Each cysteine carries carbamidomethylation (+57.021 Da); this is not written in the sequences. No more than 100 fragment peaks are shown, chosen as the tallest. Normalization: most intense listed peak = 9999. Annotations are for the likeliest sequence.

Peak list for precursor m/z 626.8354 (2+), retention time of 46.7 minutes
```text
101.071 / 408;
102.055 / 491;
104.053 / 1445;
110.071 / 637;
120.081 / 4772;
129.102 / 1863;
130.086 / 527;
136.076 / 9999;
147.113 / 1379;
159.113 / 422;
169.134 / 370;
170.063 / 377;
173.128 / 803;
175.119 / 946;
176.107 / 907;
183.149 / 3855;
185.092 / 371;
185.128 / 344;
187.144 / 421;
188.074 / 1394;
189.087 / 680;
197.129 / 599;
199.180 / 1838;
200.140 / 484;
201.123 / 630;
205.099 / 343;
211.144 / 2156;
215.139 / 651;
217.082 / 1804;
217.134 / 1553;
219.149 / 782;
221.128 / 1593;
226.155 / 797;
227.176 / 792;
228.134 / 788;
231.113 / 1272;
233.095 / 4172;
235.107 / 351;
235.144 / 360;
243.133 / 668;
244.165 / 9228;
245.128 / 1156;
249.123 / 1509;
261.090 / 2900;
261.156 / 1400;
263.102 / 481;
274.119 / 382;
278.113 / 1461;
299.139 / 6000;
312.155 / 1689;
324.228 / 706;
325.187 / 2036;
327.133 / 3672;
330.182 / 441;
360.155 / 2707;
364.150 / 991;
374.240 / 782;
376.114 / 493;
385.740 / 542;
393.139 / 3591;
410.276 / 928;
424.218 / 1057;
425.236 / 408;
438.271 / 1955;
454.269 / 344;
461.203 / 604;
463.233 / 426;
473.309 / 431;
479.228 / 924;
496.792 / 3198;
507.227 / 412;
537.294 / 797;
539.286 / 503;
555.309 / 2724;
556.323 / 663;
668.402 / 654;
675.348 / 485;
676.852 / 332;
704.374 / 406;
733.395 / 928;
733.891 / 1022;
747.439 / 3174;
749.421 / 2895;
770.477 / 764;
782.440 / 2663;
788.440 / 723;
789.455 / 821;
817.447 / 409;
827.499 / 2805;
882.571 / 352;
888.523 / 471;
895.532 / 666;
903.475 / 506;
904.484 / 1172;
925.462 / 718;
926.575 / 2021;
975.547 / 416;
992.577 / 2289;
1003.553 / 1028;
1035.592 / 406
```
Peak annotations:
147.113	y1
261.156	y2
424.218	y3
747.439	y6
975.547	y8
278.113	b2
393.139	b3
129.102	y1-H2O
130.086	y1-NH3
261.090	b2-NH3
376.114	b3-NH3
136.076	imm. Y
Best candidate: YNDIPLLYNK, 95%
Modifications: none; Formula: C59H89N13O17; Theoretical neutral mass: 1251.6499 Da; Order not fixed by the main ion series: Y1-N2, P5-L7

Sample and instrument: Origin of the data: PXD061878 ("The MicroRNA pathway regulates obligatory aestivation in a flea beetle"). Species: Psylliodes chrysocephalus. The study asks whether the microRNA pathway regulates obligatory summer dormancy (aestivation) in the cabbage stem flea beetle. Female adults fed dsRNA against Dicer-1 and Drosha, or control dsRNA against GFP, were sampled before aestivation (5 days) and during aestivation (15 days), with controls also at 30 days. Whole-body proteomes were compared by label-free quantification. Sample details: material: whole body, adult females (pool of 4). Protease for the digest: trypsin. The instrument in this experiment was Q Exactive; ions were fragmented by HCD.